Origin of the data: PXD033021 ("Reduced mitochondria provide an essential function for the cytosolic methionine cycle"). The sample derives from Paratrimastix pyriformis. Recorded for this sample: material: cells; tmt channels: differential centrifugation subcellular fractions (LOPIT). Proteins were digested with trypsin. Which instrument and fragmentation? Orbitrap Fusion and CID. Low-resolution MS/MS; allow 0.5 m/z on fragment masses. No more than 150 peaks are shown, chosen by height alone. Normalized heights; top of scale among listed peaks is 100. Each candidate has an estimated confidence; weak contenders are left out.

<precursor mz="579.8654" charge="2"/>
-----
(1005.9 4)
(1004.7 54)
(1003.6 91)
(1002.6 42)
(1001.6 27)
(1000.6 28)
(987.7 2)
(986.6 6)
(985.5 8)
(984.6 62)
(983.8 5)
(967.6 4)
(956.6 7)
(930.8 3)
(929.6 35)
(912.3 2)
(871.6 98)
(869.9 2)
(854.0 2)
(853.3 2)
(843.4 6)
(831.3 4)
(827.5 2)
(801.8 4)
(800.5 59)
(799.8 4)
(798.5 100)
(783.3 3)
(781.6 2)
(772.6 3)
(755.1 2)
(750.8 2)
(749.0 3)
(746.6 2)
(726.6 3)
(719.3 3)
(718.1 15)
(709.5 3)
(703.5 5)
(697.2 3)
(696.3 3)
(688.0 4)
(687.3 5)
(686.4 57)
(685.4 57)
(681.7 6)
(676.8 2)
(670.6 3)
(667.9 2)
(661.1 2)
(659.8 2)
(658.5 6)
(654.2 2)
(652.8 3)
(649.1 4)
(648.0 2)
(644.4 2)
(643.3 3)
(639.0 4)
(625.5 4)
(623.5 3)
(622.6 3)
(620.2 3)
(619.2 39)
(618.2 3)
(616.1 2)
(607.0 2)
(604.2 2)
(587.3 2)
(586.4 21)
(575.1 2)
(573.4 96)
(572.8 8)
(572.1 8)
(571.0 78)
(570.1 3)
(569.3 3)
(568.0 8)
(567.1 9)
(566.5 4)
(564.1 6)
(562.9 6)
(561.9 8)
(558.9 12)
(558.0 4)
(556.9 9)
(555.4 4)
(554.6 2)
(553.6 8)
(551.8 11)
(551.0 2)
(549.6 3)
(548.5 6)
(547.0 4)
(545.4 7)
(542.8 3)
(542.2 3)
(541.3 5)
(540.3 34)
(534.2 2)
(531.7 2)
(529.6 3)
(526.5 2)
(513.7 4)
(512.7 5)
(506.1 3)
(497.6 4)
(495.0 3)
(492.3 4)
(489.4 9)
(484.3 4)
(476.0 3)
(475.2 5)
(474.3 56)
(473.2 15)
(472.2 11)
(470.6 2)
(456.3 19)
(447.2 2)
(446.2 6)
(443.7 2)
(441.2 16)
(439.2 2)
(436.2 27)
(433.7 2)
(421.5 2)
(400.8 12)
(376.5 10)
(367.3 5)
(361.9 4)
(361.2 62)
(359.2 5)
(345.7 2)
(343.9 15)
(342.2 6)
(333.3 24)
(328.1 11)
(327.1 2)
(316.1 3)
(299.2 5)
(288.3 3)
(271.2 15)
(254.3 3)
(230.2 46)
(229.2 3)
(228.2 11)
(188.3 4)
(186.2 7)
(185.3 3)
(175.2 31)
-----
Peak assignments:
ion	m/z
y1	175.2
y2-NH3	271.2
y2	288.3
a1	333.3
y3-NH3	342.2
y3	359.2
b1	361.2
b2-H2O or y4-NH3	456.3
y4	473.2
b2	474.3
b2 M+1	475.2
a3	545.4
b3-H2O	555.4
precursor-H2O 2+	571.0
b3	573.4
y5	586.4
y5 M+1	587.3
y6	685.4
y7	798.5
b5	800.5
b6	871.6
b7-NH3	967.6
b7	984.6
b7 M+1	985.5
Ranked matches:
1. (tmt)-MLVINALR (prob. 0.99)
Formula: C49[13C]4H96N13[15N]O12S; Calculated monoisotopic mass: 1157.7157 Da; Explained intensity: 46%; Bond coverage: 7 of 7; Source protein: Coatomer subunit beta (PAPYR_2611, A0ABQ8US33)